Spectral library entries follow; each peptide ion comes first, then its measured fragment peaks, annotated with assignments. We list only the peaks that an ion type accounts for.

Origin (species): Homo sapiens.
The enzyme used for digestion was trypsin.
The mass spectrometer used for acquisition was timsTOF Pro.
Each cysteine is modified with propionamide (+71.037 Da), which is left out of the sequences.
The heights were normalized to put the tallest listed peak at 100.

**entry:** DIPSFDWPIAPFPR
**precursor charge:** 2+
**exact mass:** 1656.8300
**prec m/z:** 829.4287
          MZ          int   annotation
======================================
     314.149           10 internal PSF-18
     332.160            3 internal PSF
     447.189           43 internal PSFD
     492.280            4         y8^2
     516.295           29           y4
     587.330           21           y5
     633.269           32 internal PSFDW
     675.300            3           b6
     700.417            4           y6
     715.368          100        y12^2
     797.465          100           y7
     843.363            3        b7-18
     861.381            7           b7
     983.544           31           y8
    1098.569           18           y9
    1245.643            9          y10
    1332.671            9          y11
    1429.732            8          y12
Estimated probability: 0.99

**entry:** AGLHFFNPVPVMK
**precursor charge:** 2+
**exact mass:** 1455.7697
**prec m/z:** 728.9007
          MZ          int   annotation
======================================
     278.157           10           y2
     328.172            7      b6-18^2
     351.215           13           a4
     377.223            8           y3
     379.210           26           b4
     442.728            6         b8^2
     474.275          100           y4
     492.252            6         b9^2
     498.286           15           a5
     526.280           29           b5
     546.246            7 internal HFFN
     608.322           17        y10^2
     608.821           20    y10^2 M+1
     670.399           24           y6
     673.346           18           b6
     770.366           15        b7-17
     784.444            6           y7
     787.387           51           b7
     931.508           14           y8
     955.516           10           a9
     983.505           38           b9
    1078.572           16           y9
Estimated probability: 0.99

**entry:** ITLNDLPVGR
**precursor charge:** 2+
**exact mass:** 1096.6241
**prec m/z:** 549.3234
          MZ          int   annotation
======================================
     310.214            8        b3-18
     329.184            5 internal TLN
     331.209            9           y3
     343.162           24 internal LND
     411.236           19        y4-17
     428.263           97           y4
     444.211            6 internal TLND
     541.347           74           y5
     557.297            6           b5
     639.344            4        y6-17
     656.374           45           y6
     752.413            4        y7-18
     753.393           17        y7-17
     770.414          100           y7
     866.477           10        y8-17
     883.498           79           y8
     984.547           36           y9
Estimated probability: 0.99